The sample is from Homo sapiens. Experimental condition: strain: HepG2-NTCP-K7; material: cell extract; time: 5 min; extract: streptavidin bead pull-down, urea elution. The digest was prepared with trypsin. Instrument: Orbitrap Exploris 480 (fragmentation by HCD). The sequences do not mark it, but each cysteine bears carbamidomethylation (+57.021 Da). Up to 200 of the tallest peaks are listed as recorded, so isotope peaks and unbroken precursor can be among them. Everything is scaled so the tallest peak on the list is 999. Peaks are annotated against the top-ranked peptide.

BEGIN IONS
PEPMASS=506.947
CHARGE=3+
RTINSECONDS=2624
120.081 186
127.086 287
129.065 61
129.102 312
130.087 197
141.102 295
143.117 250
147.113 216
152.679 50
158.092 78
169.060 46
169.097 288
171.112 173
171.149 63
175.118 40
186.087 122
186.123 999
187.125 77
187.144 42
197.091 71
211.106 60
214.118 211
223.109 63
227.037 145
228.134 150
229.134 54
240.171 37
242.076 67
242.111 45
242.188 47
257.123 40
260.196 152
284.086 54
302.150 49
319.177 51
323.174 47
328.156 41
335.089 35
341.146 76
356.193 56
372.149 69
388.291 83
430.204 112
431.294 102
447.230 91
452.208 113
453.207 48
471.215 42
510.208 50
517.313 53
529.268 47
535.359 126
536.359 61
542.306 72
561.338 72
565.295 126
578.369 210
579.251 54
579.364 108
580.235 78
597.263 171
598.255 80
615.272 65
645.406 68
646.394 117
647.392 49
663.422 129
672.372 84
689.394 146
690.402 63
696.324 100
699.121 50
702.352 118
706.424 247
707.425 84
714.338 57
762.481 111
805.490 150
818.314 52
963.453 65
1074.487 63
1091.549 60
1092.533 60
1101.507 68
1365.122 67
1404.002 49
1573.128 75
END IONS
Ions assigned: 147.113 y(1) +K | 260.196 y(2) +I | 431.294 y(3) +K(+43.01) | 578.369 y(4) +F | 706.424 y(5) +Q | 805.490 y(6) +V | 171.112 b(2) +VA | 228.134 b(3) +G | 356.193 b(4) +Q | 471.215 b(5) +D | 615.272 b(7) +GS | 714.338 b(8) +V | 129.102 y(1)-H2O | 130.087 y(1)-NH3 | 242.188 y(2)-H2O | 561.338 y(4)-NH3 | 689.394 y(5)-NH3 | 597.263 b(7)-H2O | 696.324 b(8)-H2O | 143.117 a(2) | 257.123 int. AGQ | 372.149 int. AGQD | 447.230 int. QFK(+43.01) | 120.081 imm. F | 690.402 y(5)-NH3 13C | 707.425 y(5) 13C
Matches:
#1 VAGQDGSVVQFK(+43.01)IK 90%
Chemical formula: C67H111N19O21
Theoretical neutral mass: 1517.8202 Da
Cleavages seen: 11 of 13
Observed mass: 1517.819 Da
Residues whose order the peaks leave open: V1-A2, G6-S7